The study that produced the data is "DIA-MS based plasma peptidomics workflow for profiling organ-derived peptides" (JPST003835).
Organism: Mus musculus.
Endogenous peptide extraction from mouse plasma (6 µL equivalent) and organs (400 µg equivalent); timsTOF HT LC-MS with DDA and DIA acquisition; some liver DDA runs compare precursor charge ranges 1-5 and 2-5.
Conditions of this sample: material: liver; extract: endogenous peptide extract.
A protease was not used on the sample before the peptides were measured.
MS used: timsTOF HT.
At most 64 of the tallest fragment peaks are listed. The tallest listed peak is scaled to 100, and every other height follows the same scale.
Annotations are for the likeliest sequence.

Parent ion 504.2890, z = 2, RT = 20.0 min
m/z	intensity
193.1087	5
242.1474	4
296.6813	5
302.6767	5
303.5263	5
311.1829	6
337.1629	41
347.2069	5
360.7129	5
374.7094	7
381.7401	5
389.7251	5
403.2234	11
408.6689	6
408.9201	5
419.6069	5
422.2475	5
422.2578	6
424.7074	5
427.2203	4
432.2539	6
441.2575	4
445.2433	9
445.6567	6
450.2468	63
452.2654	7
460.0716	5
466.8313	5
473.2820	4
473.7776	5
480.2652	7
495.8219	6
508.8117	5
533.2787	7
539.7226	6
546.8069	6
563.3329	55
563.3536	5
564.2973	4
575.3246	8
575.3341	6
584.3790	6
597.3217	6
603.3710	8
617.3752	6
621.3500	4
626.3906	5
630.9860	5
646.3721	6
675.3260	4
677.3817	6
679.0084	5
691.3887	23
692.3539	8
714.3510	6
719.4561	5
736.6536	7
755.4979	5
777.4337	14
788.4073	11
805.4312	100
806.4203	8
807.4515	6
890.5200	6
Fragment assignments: [(445.2433, "y5"), (337.1629, "b3"), (450.2468, "b4"), (563.3329, "b5"), (691.3887, "b6"), (374.7094, "b7^2+"), (805.4312, "b8"), (403.2234, "b8^2+"), (788.4073, "b8-17"), (777.4337, "a8")]
Possible peptides:
1. AHQLIQGGLA - firm, 99%
Elemental formula: C44H74N14O13; Share of listed intensity explained: 52%; Bonds covered: 6 of 9; From protein: Sterol carrier protein 2 (Scp2, P32020); Protein's organism: Mus musculus; Measured neutral mass: 1006.563 Da; Order not shown by the fragments: A1-Q3, L9-A10